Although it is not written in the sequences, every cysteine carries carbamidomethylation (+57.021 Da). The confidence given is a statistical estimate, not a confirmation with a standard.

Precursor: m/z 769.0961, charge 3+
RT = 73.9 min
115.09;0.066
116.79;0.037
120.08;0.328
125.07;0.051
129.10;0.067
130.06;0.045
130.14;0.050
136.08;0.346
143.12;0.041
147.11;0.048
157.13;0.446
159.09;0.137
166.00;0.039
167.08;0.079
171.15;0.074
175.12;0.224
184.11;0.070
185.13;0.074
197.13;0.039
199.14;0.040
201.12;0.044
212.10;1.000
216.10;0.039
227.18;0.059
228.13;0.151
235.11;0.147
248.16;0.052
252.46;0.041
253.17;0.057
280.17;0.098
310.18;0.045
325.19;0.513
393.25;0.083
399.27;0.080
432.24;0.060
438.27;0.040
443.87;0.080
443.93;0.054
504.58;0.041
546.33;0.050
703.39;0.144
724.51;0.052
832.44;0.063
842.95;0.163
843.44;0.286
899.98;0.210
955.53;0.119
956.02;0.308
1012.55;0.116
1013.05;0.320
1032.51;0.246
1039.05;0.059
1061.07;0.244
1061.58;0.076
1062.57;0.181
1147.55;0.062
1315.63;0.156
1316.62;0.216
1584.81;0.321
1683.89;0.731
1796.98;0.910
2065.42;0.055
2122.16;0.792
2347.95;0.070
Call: AIPNLLVLRPADAEETAVAWR
Certainty: confident, 99%
Could also be: -
Mods: none | Elemental formula: C104H169N29O30 | Mass error: +3.2 ppm | Intensity explained: 42% | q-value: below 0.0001 | From protein: Transketolase (HMPREF9195_01906, A0AA87TEG7) | Location: 484-504 | Neutral mass: 2304.266 Da
Peaks accounted for:
  1796.98 y16
  1683.89 y15
  325.19 internal IPN
  157.13 a2
  1584.81 y14
  1032.51 y9
  1061.07 y19²⁺
  175.12 y1
  1315.63 y12
  703.39 y6
  159.09 W immonium
  955.53 y17²⁺
  1012.55 y18²⁺
  185.13 b2
  832.44 y7
  1147.55 y10
  432.24 y3
  438.27 internal IPNL

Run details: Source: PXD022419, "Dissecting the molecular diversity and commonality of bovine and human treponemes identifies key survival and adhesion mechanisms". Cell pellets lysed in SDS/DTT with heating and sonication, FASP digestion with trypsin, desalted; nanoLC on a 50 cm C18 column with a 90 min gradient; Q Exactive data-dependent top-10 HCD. Sample details: material: cell pellet. Proteins were subjected to digestion with trypsin. Tandem mass spectra were obtained on Q Exactive.